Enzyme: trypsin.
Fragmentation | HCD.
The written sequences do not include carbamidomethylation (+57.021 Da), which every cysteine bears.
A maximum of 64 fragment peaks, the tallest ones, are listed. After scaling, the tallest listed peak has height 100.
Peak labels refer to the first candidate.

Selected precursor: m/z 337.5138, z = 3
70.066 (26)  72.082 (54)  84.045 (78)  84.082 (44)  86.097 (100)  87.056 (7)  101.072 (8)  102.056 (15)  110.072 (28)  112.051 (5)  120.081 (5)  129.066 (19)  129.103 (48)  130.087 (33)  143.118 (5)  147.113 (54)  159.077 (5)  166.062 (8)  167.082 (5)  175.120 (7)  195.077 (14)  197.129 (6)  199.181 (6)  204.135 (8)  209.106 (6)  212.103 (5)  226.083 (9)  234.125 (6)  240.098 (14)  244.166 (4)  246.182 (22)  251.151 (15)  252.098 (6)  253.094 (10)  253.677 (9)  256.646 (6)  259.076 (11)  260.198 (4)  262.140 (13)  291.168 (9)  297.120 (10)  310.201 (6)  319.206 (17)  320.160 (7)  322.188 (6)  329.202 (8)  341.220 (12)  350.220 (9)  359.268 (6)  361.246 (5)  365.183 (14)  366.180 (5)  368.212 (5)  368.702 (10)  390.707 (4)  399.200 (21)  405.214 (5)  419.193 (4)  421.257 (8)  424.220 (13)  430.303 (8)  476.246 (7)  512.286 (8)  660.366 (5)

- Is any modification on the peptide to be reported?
  No, there is none to report.

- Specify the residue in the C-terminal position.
  That is lysine (K).

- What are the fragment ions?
  86.097 [immonium L/I], 84.045 [immonium E-H2O], 147.113 [y1], 129.103 [y1-H2O], 84.082 [immonium K-NH3], 130.087 [y1-NH3], 110.072 [immonium H], 399.200 [y3], 102.056 [a1], 240.098 [b2-H2O], 262.140 [y2], 368.702 [y6-NH3++], 101.072 [immonium Q], 512.286 [y4], 256.646 [y4++], 366.180 [internal LHD], 368.212 [y6-H2O++]

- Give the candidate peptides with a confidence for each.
  EQQLLHDK
Probability: 95%
Not ruled out: none close

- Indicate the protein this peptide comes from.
  Arginine/serine-rich protein PNISR (PNISR, Q8TF01), residues 432 to 439.

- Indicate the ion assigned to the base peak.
  That peak, m/z 86.097, is immonium L/I: the immonium ion of leucine or isoleucine.

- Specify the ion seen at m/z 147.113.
  The identity of the m/z 147.113 peak is y1: the last residue (K), charge 1+.